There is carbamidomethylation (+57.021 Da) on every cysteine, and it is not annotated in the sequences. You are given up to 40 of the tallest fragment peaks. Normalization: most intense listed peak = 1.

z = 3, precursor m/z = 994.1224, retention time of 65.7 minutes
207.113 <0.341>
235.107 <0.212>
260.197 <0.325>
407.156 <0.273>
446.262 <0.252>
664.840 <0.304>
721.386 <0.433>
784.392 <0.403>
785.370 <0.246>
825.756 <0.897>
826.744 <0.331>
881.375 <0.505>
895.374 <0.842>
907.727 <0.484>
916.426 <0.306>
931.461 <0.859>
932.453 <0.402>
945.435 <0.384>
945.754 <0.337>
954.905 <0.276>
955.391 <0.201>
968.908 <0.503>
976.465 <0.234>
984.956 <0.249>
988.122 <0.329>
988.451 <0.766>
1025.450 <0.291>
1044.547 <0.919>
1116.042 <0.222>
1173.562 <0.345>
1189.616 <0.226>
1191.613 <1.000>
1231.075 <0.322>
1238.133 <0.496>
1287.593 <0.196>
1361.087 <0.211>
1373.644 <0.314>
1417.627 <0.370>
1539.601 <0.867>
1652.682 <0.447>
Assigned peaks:
260.197 y_2 +IK
446.262 y_4 +GE
784.392 y_7 +SNH
931.461 y_8 +F
1044.547 y_9 +L
1191.613 y_10 +F
664.840 y_11^2+ +H
721.386 y_12^2+ +L
1116.042 y_18^2+
1173.562 y_19^2+ +D
1231.075 y_20^2+ +D
1287.593 y_21^2+ +L
1373.644 y_23^2+ +GD
235.107 b_2 +FS
407.156 b_4 +GD
1539.601 b_13
1652.682 b_14 +L
895.374 b_15^2+ +H
968.908 b_16^2+ +F
1025.450 b_17^2+ +L
1361.087 b_23^2+
1417.627 b_24^2+ +I
207.113 a_2
988.122 precursor-H2O^3+
988.451 precursor-NH3^3+
Putative peptide: FSGDLDDQTCREDLHFLFSNHGEIK
Confidence: firm
Chemical formula: C129H190N36O44S | Precursor mass error: -0.1 ppm | Matched intensity: 67% | Backbone bonds with an ion: 14 of 24 | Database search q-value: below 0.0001 | Taxon: Mus musculus

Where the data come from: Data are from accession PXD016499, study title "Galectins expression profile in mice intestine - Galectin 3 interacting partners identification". Derived from Mus musculus. Sample conditions: strain: C57BL/6; material: jejunum enterocytes. Peptides were produced with trypsin as the protease. Which fragmentation method? HCD.